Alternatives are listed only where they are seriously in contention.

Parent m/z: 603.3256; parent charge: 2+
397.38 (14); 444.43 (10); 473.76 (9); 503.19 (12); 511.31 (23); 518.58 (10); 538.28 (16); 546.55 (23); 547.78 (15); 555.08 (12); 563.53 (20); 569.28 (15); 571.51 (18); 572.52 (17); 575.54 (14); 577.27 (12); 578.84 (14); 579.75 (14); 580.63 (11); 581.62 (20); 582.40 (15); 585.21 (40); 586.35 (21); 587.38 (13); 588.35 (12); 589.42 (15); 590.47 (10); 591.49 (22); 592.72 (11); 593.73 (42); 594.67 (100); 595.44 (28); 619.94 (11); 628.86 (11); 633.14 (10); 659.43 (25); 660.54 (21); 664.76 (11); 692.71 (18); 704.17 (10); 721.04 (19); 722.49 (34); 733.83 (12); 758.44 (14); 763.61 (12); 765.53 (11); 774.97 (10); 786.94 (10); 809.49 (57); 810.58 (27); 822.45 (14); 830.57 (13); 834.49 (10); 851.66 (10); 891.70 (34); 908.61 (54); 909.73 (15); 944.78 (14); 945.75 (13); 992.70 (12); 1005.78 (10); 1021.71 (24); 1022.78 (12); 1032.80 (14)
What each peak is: precursor-H2O^2+ at 594.67; y7 at 809.49; y8 at 908.61; y6 at 722.49; y7 isotope at 810.58; y9 at 1021.71; y8 isotope at 909.73; y5 at 575.54; b4 at 397.38; y9 isotope at 1022.78
Proposed sequence: LAIVSFSDEPK
Confidence: very high
Mods: none; Share of listed intensity explained: 29%; Bonds covered: 5 of 10; Measured neutral mass: 1204.637 Da

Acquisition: The origin of the sample is Selaginella moellendorffii. Sample details: run type: fraction series; material: green tissue; extract: native protein extract, size exclusion chromatography; fraction: SEC fraction 04. The digest was prepared with trypsin. The instrument in this experiment was Orbitrap Fusion Lumos. Fragment m/z values are accurate only to about 0.5.